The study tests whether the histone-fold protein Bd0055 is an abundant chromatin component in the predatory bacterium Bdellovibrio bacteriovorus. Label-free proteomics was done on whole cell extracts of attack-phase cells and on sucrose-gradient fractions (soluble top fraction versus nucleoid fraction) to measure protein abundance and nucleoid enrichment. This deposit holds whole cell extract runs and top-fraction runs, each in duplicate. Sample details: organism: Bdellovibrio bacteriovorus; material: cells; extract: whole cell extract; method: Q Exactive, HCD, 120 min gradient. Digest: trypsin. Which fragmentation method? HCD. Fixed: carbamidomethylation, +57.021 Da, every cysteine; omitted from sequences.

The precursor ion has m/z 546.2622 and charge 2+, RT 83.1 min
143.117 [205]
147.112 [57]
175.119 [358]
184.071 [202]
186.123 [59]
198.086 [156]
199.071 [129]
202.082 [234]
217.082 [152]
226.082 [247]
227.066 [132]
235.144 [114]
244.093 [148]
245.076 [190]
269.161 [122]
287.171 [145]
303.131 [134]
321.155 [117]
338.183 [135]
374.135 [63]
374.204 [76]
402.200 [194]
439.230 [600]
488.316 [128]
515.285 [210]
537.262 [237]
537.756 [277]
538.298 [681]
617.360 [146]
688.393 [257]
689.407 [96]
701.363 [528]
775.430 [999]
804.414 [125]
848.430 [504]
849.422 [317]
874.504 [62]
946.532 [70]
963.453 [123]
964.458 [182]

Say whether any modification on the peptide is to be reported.
No, nothing to report.

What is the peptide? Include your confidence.
1) QDFYVTYR 0.99

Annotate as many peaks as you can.
m/z 175.119: y1
m/z 226.082: b2-H2O
m/z 227.066: b2-NH3
m/z 244.093: b2
m/z 321.155: y2-NH3
m/z 338.183: y2
m/z 374.135: b3-NH3
m/z 439.230: y3
m/z 537.262: precursor-H2O 2+
m/z 538.298: y4
m/z 701.363: y5
m/z 848.430: y6
m/z 963.453: y7
Likely also present: GSGISAEILSR (2+, m/z 545.30): b3 202.082, b5 402.200, y4 488.316, y5 617.360, y6 688.393, y7 775.430